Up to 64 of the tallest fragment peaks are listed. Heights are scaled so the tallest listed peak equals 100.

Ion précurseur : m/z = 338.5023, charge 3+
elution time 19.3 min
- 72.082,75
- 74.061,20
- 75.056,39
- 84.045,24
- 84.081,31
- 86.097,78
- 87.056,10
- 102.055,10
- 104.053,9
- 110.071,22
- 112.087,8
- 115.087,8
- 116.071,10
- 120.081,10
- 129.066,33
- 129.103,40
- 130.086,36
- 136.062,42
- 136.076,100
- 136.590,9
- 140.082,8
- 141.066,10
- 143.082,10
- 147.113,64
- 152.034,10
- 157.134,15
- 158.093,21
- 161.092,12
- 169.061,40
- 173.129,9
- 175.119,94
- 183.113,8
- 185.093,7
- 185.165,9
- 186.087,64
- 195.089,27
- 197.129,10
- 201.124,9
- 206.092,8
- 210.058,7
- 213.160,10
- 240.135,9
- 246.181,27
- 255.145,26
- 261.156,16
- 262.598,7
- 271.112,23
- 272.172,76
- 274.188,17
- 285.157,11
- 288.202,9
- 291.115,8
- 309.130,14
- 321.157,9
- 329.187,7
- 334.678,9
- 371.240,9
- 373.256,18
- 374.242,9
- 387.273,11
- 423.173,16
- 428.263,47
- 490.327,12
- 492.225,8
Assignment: GHNNYGVPR, firm, 99%
Mods: none
Error: +1.2 ppm
Explained intensity: 38%
Observed mass: 1012.485 Da
Peak assignments:
mz,ion
175.119,y1 +R
272.172,y2 +P
136.590,y2²⁺
371.240,y3 +V
428.263,y4 +G
195.089,b2 +GH
309.130,b3 +N
423.173,b4 +N
158.093,y1-NH3
255.145,y2-NH3
72.082,imm(V)
87.056,imm(N)
110.071,imm(H)
112.087,imm(R-NH3)
136.076,imm(Y)

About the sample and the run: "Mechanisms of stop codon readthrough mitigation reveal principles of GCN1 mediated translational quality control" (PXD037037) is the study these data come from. The study covers Caenorhabditis elegans and Homo sapiens. Protein digestion was performed with trypsin. Data were collected with HCD fragmentation on Q Exactive HF.